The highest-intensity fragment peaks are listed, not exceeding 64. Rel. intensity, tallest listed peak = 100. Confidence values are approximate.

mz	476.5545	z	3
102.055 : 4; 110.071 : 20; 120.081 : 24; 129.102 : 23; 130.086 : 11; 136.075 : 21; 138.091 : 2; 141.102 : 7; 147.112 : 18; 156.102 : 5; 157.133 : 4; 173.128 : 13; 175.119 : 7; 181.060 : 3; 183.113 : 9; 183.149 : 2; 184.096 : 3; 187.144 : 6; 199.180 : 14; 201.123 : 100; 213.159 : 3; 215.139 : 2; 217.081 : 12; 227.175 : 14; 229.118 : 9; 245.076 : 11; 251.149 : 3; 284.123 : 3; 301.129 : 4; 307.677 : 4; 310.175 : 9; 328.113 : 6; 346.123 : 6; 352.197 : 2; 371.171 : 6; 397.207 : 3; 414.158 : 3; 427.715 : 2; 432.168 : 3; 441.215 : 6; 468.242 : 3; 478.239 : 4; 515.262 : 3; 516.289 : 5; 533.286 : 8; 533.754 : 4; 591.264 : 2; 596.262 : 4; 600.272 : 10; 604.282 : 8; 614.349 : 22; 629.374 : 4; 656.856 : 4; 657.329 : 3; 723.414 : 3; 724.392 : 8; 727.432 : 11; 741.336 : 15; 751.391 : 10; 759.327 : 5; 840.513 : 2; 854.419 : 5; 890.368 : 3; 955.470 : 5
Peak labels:
y1 +K 147.11
y2 +Y 310.18
y3 +M 441.22
y4 +Y 604.28
y5 +H 741.34
y5^2 371.17
y6 +I 854.42
y6^2 427.72
y7 +T 955.47
y7^2 478.24
y9^2 +N(deam)E 600.27
b2 +DL 229.12
y1-H2O 129.10
y1-NH3 130.09
y8-H2O^2 533.75
y9-H2O^2 591.26
a2 201.12
int. TI-CO 187.14
int. TI 215.14
int. N(deam)E-CO 217.08
int. N(deam)E 245.08
int. IH 251.15
int. HY 301.13
int. N(deam)ET-H2O 328.11
int. N(deam)ET 346.12
int. TIH 352.20
int. HYM 432.17
int. TIHY 515.26
immonium E 102.06
immonium H 110.07
immonium Y 136.08
Interpretation: DLN(deam)ETIHYMYK - very high, 99%
PTMs: deamidation on N3
Calculated monoisotopic mass: 1426.6439 Da
Precursor mass error: -1.5 ppm
Explained intensity: 61%
Cleavages seen: 8 of 10
Precursor neutral mass: 1426.642 Da
Residues the ladder does not order: D1-L2, N3-E4

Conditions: Origin (species): Homo sapiens. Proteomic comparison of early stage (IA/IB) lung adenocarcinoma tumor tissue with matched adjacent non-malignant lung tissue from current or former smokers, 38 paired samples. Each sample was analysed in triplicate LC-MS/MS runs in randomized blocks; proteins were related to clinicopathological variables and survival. Sample conditions: material: lung tissue; clinical group: lung adenocarcinoma tumor; method: nanoLC-MS/MS, Q Exactive Plus, data-dependent, label-free. The digestion used trypsin. Method used for fragmentation: HCD.